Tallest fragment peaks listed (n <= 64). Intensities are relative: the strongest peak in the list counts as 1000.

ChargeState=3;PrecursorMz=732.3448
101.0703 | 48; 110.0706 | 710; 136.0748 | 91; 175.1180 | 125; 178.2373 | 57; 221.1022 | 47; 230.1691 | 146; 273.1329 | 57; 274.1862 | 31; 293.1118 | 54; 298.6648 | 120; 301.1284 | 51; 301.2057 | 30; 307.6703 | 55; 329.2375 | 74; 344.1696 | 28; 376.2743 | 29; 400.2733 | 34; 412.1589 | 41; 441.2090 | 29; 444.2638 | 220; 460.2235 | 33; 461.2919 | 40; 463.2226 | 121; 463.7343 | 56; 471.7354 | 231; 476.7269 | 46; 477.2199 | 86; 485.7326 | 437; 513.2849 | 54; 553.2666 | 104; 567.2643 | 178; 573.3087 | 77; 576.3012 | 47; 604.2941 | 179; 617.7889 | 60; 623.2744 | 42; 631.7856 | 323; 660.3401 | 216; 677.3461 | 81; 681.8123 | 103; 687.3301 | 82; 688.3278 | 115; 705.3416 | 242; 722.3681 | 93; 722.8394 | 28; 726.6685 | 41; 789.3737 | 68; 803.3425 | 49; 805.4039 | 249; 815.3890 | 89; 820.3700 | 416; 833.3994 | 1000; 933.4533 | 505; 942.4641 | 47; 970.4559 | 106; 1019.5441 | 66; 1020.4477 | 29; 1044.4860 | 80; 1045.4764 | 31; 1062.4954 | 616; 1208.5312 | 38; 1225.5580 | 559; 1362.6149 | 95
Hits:
#1 [TMT6plex]-VDC[Carbamidomethyl]TQHYELC[Carbamidomethyl]SGNQVR: 99%
Mods: a TMT 6/10/11-plex tag on the N-terminus, carbamidomethylation on C3 and carbamidomethylation on C10; Formula: C87[13C]4H144N27[15N]O31S2; Share of listed intensity explained: 84%; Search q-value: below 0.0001; Protein: protein disulfide-isomerase (TXNDC5, A0ABI7XHH0); Protein positions: 248-263; Organism: Felis catus; Precursor neutral mass: 2194.013 Da
What each peak is: 175.1180 y1 +R; 274.1862 y2 +V; 573.3087 y5 +GNQ; 660.3401 y6 +S; 820.3700 y7 +C[Carbamidomethyl]; 933.4533 y8 +L; 1062.4954 y9 +E; 1225.5580 y10 +Y; 1362.6149 y11 +H; 681.8123 y11^2; 329.2375 b1 +[TMT6plex]-V; 444.2638 b2 +D; 604.2941 b3 +C[Carbamidomethyl]; 705.3416 b4 +T; 833.3994 b5 +Q; 970.4559 b6 +H; 485.7326 b6^2; 567.2643 b7^2 +Y; 631.7856 b8^2 +E; 688.3278 b9^2 +L; 803.3425 y7-17; 1044.4860 y9-18; 1045.4764 y9-17; 1208.5312 y10-17; 687.3301 b4-18; 815.3890 b5-18; 476.7269 b6-18^2; 477.2199 b6-17^2; 623.2744 b8-17^2; 576.3012 a3; 677.3461 a4; 805.4039 a5; 942.4641 a6; 726.6685 parent-17^3; 273.1329 HY-28 internal; 293.1118 YE internal; 301.1284 HY internal; 101.0703 imm(Q); 110.0706 imm(H); 136.0748 imm(Y); 230.1691 tag ion

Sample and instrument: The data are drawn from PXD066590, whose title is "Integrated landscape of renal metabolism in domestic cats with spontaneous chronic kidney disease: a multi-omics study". Organism of origin: Felis catus. Conditions of this sample: material: kidney cortex. Proteolysis was carried out with trypsin. MS instrument: Orbitrap Fusion Lumos.